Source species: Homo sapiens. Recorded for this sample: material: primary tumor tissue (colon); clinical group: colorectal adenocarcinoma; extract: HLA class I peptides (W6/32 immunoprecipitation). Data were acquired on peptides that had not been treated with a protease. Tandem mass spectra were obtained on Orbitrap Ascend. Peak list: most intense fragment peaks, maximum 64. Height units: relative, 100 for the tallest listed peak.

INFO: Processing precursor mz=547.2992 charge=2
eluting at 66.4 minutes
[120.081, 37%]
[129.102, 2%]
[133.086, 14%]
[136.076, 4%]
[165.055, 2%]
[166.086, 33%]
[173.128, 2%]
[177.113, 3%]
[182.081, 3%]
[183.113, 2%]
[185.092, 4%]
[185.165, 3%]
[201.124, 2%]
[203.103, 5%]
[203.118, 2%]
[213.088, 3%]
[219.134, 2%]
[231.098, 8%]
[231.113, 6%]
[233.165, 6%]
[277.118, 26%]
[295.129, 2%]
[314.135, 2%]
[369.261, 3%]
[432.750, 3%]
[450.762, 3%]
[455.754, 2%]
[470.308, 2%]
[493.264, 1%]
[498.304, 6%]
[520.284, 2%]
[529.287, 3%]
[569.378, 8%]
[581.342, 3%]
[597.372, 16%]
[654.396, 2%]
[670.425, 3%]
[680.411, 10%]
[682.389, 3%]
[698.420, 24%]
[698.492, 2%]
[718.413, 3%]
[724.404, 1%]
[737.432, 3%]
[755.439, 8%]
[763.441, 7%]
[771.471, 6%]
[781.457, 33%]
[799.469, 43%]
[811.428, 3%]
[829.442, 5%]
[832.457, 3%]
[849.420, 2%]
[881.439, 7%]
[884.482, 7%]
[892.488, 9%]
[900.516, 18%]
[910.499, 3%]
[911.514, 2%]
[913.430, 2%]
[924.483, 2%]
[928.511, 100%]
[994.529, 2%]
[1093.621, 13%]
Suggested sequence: VLREVTTEF (secure)
PTMs: none; Chemical formula: C49H80N12O16; Matched intensity: 75%; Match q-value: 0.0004; Order not fixed by the main ion series: none
Assignments:
y1	166.086
y2	295.129
y7	881.439
y8	994.529
b3	369.261
b4	498.304
b5	597.372
b6	698.420
b7	799.469
b8	928.511
y2-H2O	277.118
b6-H2O	680.411
b7-H2O	781.457
b8-H2O	910.499
b8-H2O^2+	455.754
a2	185.165
a4	470.308
a5	569.378
a6	670.425
a7	771.471
a8	900.516
internal-VT-CO	173.128
internal-VT-H2O	183.113
internal-TT-H2O	185.092
internal-VT	201.124
internal-TT	203.103
internal-TE-H2O	213.088
internal-TE	231.098
imm F	120.081